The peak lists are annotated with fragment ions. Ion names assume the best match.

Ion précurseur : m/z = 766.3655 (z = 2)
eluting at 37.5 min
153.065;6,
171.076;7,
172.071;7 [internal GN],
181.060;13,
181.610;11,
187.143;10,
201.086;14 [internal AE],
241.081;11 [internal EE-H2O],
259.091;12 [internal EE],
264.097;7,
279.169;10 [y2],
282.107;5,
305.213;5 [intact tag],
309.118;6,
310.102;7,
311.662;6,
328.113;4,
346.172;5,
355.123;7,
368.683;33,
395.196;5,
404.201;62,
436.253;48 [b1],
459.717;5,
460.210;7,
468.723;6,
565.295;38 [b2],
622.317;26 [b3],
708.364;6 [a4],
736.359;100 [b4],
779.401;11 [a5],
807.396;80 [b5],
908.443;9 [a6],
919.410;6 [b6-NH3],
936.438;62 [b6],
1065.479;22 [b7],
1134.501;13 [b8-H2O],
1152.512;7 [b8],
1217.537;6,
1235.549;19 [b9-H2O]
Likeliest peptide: (+304.21)-MEGNAEESTLF
Reliability: almost certain, 99%
Monoisotopic mass: 1530.7197 Da | Intensity explained: 70% | Bond coverage: 9 of 10 | Cleavage: one end was not made by the enzyme

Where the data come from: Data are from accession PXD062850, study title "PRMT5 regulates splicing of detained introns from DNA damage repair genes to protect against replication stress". The sample derives from Homo sapiens. The study asks why Merkel cell carcinoma cells are sensitive to PRMT5 inhibition. Cells were treated with a PRMT5 inhibitor for 4, 8 or 12 days and profiled by multiplexed TMT proteomics, alongside CRISPR screening and transcriptome analysis of detained intron splicing. Recorded for this sample: material: Merkel cell carcinoma cells. Cleaved with trypsin. Peptides were fragmented with HCD and the spectra were recorded on Orbitrap Eclipse.